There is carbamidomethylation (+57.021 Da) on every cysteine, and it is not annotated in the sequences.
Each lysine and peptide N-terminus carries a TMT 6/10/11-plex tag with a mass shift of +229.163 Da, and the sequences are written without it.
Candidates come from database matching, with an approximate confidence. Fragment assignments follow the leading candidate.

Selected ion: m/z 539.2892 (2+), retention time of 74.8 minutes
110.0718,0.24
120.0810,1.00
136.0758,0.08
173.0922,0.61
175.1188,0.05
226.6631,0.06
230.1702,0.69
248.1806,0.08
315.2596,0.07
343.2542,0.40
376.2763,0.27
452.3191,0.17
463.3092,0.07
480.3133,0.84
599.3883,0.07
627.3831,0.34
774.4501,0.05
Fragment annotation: 120.0810 imm. F, 480.3133 b2, 230.1702 cleaved tag, 173.0922 y2, 343.2542 b1, 627.3831 b3, 110.0718 imm. H, 452.3191 a2, 599.3883 a3, 315.2596 a1, 774.4501 b4
Ranking:
1) LHFFMPG 0.98
PTMs: only the fixed ones
Theoretical neutral mass: 1076.5680 Da
Precursor mass error: -3.9 ppm
Explained intensity: 88%
Bonds covered: 5 of 6
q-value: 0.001

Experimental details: Sample: Danio rerio. Conditions of this sample: material: testis; time: 21 days exposure. The protein sample was treated with trypsin for digestion. Instrument | Q Exactive.